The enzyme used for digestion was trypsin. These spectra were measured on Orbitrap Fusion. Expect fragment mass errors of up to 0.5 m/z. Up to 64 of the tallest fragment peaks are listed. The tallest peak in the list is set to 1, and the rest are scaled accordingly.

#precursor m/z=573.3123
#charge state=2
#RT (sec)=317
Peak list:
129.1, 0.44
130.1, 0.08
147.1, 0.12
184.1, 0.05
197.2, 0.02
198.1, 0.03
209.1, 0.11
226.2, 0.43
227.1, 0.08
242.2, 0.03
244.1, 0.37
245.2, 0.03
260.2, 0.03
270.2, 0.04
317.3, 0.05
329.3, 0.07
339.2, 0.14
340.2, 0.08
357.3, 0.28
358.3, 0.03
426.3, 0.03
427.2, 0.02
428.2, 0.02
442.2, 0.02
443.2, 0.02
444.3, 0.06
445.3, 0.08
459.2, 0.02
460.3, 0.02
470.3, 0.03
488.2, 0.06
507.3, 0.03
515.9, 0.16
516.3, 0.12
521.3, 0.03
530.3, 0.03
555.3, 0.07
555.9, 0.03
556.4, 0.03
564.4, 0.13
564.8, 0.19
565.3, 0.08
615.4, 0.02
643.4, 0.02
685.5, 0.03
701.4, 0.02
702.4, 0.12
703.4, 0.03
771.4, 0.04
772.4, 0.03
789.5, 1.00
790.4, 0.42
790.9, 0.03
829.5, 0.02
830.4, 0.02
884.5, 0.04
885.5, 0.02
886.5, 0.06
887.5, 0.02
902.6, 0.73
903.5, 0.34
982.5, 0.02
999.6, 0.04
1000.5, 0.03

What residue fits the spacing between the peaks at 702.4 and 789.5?
Between the peaks lies a gap of 87.1, matching serine (S), for which the residue mass is 87.0.

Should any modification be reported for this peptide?
None.

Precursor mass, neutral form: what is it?
Multiplying (m/z − 1.00728) by 2 gives a neutral mass of 1144.610 Da.

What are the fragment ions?
y1-18 (129.1); y1 (147.1); b2-18 (226.2); y2-18 (242.2); b2 (244.1); y2 (260.2); y3 (317.3); a3 (329.3); b3-18 (339.2); b3 (357.3); b3 13C (358.3); b4-18 (426.3); b4 (444.3); y4 (445.3); y9^2 (515.9); b5-17 (555.3); prec-18^2 (564.4); y6-17 (685.5); b6 (701.4); y6 (702.4); y6 13C (703.4); y7-18 (771.4); y7 (789.5); y7 13C (790.4); b7 (829.5); y8-18 (884.5); b8 (886.5); b8 13C (887.5); y8 (902.6); y8 13C (903.5); b9-17 (982.5); b9 (999.6)

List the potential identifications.
  DKISQEQGIK (very strong, 99%)